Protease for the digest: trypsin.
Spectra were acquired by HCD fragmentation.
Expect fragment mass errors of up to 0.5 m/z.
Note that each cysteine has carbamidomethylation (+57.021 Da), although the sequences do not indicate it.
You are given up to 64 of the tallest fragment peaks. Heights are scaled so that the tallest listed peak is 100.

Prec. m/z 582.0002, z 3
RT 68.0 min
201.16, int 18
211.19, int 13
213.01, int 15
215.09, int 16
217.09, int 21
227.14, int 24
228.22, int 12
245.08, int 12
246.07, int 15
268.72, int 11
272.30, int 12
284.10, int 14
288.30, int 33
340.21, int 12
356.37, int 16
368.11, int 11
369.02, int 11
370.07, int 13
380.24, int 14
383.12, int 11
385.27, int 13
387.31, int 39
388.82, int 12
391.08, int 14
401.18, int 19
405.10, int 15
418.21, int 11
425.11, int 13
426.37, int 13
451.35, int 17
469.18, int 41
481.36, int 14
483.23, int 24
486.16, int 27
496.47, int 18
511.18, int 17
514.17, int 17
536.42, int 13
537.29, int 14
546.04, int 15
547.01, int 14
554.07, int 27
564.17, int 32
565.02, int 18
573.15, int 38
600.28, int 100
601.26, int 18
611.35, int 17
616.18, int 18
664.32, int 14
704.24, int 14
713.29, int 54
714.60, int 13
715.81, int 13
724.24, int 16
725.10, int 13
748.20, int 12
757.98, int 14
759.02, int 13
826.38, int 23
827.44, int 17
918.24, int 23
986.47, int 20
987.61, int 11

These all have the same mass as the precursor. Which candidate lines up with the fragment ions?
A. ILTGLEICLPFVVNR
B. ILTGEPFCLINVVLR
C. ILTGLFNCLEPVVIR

Answer: B

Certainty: almost certain, 99%
Annotation: 227.14: b2, 288.30: y2, 385.27: b4, 387.31: y3, 469.18: y4-NH3, 486.16: y4, 514.17: b5, 573.15: b10 2+, 600.28: y5, 601.26: y5 M+1, 611.35: b6, 713.29: y6, 826.38: y7, 918.24: b8, 986.47: y8, 987.61: y8 M+1